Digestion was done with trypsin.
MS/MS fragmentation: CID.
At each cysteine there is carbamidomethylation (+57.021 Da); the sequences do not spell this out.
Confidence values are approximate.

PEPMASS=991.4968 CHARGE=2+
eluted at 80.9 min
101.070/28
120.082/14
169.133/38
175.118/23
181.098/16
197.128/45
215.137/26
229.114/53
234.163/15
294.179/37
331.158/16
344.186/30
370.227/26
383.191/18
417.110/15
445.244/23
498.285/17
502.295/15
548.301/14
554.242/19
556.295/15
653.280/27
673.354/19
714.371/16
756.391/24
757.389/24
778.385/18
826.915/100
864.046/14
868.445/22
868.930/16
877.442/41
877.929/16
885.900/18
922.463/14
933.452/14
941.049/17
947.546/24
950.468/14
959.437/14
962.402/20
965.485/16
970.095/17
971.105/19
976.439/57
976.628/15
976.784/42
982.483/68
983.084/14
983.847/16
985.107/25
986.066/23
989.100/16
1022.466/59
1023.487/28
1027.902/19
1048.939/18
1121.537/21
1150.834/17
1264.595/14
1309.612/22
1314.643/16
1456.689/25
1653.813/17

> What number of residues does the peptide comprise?
18 residues.

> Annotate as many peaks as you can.
* 826.915 = y15++
* 982.483 = precursor-H2O++
* 1022.466 = y9
* 229.114 = b2
* 877.442 = y16++
* 294.179 = y2
* 653.280 = y5
* 1456.689 = y13
* 756.391 = b7-H2O
* 445.244 = internal-TPVF
* 868.445 = y16-H2O++
* 1309.612 = y12
* 1121.537 = y10
* 673.354 = b6
* 778.385 = y14++
* 868.930 = y16-NH3++
* 933.452 = y17-NH3++
* 120.082 = imm(F)

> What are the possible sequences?
VETPVFTSVGNVVN(deam)DEFK, fairly confident or VETPVFTSVGN(deam)VVNDEFK, doubtful
The fragments leave the site open.

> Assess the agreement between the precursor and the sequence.
+5.6 ppm, based on a calculated m/z of 991.4913.